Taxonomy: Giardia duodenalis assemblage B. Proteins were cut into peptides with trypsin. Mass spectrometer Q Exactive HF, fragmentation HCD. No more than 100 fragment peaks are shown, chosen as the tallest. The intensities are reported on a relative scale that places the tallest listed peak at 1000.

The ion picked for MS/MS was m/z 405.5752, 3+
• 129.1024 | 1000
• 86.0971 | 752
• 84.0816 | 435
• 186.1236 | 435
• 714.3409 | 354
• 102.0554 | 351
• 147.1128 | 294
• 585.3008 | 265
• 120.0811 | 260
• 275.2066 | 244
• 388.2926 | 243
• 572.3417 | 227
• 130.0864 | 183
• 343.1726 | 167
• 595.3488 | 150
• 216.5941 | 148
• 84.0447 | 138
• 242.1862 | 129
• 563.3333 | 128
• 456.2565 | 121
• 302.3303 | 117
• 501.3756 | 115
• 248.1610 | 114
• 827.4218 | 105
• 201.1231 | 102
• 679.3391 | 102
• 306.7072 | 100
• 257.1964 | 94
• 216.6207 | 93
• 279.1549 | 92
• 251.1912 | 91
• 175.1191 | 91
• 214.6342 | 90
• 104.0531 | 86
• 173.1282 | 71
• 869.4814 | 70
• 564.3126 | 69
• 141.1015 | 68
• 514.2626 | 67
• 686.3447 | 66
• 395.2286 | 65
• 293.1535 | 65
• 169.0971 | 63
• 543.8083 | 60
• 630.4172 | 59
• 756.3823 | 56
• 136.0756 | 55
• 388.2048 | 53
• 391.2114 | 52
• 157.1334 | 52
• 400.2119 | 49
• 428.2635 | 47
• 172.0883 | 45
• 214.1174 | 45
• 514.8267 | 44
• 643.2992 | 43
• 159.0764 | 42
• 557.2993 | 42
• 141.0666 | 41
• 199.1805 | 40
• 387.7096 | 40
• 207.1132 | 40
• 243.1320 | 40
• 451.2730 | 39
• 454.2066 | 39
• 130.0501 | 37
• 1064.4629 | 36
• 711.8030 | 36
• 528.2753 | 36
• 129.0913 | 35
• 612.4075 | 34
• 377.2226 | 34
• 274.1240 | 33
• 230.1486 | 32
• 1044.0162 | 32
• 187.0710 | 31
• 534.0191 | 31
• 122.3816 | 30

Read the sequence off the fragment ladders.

Since the precursor at m/z 405.5752 has charge 3+, its neutral mass is 1213.704 Da.

y ions, from the C-terminus, starting at water plus a proton (19.018):
y1 147.1128: +128.0950 = K
y2 275.2066: +128.0938 = K
y3 388.2926: +113.0860 = L/I
y4 501.3756: +113.0830 = L/I
y5 630.4172: +129.0416 = E
From the last y ion to the intact peptide (MH+): 584.29 = a gap that this step does not resolve

b series, reading in from the N-terminus, initial value a proton (1.007):
b 187.0710: +186.0637 = a gap consistent with W, or A + D, or E + G
b 343.1726: +156.1016 = R
b 456.2565: +113.0839 = L/I
b 585.3008: +129.0443 = E
b 714.3409: +129.0401 = E
b 827.4218: +113.0809 = L/I
The gap from the last b ion to the whole peptide (MH+, less water) is 369.28, which corresponds to a gap that this step does not resolve

Result: {186.0637}RLEELLKK, incomplete where a mass is shown. Read L as L or I.

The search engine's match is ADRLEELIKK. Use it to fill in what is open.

AD weighs 186.064, for the gap of 186.0637.
Total: 1213.703 Da calculated, 1213.704 Da from the precursor.

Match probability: 99%
Matched peaks:
147.1128,y1 +K
275.2066,y2 +K
388.2926,y3 +I
501.3756,y4 +L
251.1912,y4²⁺
630.4172,y5 +E
514.8267,y8²⁺ +RLE
572.3417,y9²⁺ +D
187.0710,b2 +AD
343.1726,b3 +R
172.0883,b3²⁺
456.2565,b4 +L
585.3008,b5 +E
293.1535,b5²⁺
714.3409,b6 +E
827.4218,b7 +L
129.1024,y1-H2O
130.0864,y1-NH3
257.1964,y2-H2O
612.4075,y5-H2O
306.7072,y5-H2O²⁺
428.2635,y7-NH3²⁺
563.3333,y9-H2O²⁺
159.0764,a2
686.3447,a6
514.2626,internal-DRLE
528.2753,internal-RLEE
84.0447,Imm-E-H2O
84.0816,Imm-K-NH3
86.0971,Imm-L/I
102.0554,Imm-E